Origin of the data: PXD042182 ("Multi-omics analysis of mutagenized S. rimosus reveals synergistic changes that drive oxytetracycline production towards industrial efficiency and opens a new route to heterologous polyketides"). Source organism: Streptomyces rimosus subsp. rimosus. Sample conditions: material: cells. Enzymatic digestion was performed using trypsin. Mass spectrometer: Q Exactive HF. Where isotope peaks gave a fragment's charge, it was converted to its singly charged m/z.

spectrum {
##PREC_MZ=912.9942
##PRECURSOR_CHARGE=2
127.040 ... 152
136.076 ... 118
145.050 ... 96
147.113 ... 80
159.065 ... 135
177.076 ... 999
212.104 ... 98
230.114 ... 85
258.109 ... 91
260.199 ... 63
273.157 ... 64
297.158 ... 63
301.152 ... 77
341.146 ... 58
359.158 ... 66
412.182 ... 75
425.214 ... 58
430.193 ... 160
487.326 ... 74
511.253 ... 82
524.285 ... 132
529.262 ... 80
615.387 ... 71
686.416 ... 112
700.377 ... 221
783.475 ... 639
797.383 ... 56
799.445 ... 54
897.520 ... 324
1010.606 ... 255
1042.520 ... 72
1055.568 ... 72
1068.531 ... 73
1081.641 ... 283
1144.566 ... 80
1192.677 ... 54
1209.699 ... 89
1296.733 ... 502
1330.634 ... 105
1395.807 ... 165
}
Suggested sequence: ATGAEVSQALNPAQQVIK
Conf.: very strong, 99%
Other contenders: none close
Chemical formula: C78H133N23O27
Precursor error: -0.2 ppm
Intensity explained: 65%
Bond coverage: 14 of 17
From protein: Signal recognition particle protein (ffh, A0ABY3YXF2)
Residues: 59-76
Species: Streptomyces rimosus
Precursor neutral mass: 1823.974 Da
Order not shown by the fragments: A1-G3, Q15-V16
Peak identities:
mz,ion
783.48,y7
1296.73,y12
897.52,y8
1081.64,y10
1010.61,y9
1395.81,y13
430.19,b5
524.29,internal PAQQV
686.42,y6
212.10,b3-H2O
258.11,internal GAE
1209.70,y11
230.11,b3
511.25,b6-H2O
147.11,y1
529.26,b6
301.15,b4
412.18,b5-H2O
487.33,y4
1042.52,b11
615.39,y5
359.16,internal TGAE
273.16,a4
260.20,y2
297.16,internal PAQ
425.21,internal PAQQ
797.38,b9-H2O
1192.68,y11-NH3